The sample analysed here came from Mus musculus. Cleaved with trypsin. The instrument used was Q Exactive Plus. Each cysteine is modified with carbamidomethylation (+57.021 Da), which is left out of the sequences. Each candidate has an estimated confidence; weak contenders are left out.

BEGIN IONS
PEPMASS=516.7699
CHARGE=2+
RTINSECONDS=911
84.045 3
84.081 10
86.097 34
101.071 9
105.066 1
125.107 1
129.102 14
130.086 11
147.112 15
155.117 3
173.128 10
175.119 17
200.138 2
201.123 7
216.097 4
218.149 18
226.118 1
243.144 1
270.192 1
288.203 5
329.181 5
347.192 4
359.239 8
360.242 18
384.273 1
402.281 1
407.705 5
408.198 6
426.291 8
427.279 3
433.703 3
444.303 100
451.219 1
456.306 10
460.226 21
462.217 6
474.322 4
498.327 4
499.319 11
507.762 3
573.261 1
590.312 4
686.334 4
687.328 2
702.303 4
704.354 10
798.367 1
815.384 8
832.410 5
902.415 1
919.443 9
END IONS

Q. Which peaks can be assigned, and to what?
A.
  84.045 immonium E-H2O
  84.081 immonium K-NH3
  86.097 immonium L/I
  101.071 immonium Q
  129.102 y1-H2O+
  130.086 y1-NH3+
  147.112 y1+
  173.128 a2+
  200.138 y2-H2O+
  201.123 b2+
  216.097 int SQ
  218.149 y2+
  243.144 int NK
  329.181 b3+
  347.192 y3+
  407.705 y7-H2O++
  408.198 b7++
  451.219 y8-H2O++
  460.226 y8++
  462.217 y4+
  507.762 precursor-H2O++
  590.312 y5+
  687.328 y6-NH3+
  704.354 y6+
  798.367 b7-NH3+
  815.384 b7+
  832.410 y7+
  902.415 y8-NH3+
  919.443 y8+

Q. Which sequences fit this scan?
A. LSQNKDEAK, probability 99%

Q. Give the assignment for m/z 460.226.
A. m/z 460.226 represents y8++, namely the last 8 residues (SQNKDEAK), charge 2+.

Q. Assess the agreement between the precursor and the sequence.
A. Since the calculated m/z is 516.7696, the error works out to +0.5 ppm.

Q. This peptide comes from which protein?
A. Poly [ADP-ribose] polymerase 1 (Parp1, P11103), residues 401 to 409.

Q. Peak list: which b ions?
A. b2, b3 and b7.